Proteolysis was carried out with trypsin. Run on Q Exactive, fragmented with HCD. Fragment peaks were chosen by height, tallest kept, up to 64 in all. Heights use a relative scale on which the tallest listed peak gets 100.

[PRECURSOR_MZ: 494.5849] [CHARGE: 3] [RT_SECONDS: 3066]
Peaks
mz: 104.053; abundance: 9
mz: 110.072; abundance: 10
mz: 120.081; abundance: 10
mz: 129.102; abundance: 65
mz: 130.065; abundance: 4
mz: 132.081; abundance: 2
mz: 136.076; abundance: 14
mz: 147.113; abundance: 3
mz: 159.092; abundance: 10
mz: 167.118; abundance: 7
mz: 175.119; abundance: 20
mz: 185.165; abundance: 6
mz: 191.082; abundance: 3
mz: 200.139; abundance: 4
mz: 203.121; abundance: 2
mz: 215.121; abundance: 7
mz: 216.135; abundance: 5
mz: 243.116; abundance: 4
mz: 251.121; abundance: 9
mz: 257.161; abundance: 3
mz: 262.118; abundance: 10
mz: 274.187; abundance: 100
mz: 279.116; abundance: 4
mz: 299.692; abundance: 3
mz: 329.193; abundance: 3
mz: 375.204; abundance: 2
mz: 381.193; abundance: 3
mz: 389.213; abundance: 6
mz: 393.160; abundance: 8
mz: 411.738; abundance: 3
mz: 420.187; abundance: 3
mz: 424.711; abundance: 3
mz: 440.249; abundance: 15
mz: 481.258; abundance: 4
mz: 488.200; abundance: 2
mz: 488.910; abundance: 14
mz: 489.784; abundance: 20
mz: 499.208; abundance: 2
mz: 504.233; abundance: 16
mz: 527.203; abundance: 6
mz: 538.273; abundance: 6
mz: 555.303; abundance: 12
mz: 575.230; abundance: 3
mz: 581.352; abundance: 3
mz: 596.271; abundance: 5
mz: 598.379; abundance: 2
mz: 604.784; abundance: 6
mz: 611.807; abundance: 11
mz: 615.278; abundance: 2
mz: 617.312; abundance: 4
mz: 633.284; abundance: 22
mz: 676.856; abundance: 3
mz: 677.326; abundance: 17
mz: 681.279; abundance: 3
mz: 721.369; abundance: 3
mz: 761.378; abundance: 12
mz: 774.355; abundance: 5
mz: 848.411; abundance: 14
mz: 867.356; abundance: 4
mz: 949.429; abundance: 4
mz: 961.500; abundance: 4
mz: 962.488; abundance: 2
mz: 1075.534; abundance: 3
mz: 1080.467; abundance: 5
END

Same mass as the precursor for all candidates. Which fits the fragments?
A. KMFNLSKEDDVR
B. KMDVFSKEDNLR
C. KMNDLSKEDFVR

The answer is KMFNLSKEDDVR, option A. Matched ions (b and y): 15 for A, 3 for B and 5 for C.

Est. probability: 0.99
Interpreted peaks: imm(M) 104.053, imm(F) 120.081, y(1) 175.119, internal-SK 216.135, b(2)-NH3 243.116, internal-MF-CO 251.121, y(2)-NH3 257.161, internal-FN 262.118, y(2) 274.187, internal-MF 279.116, internal-FNL 375.204, y(6)++ 381.193, y(3) 389.213, internal-MFN 393.160, y(7)++ 424.711, internal-KEDD 488.200, p-NH3+++ 488.910, y(9)++ 538.273, b(10)-NH3++ 596.271, b(10)++ 604.784, y(10)++ 611.807, y(5)-H2O 615.278, b(5)-NH3 617.312, y(5) 633.284, y(11)++ 677.326, b(6) 721.369, y(6) 761.378, y(7) 848.411, y(8) 961.500, y(9) 1075.534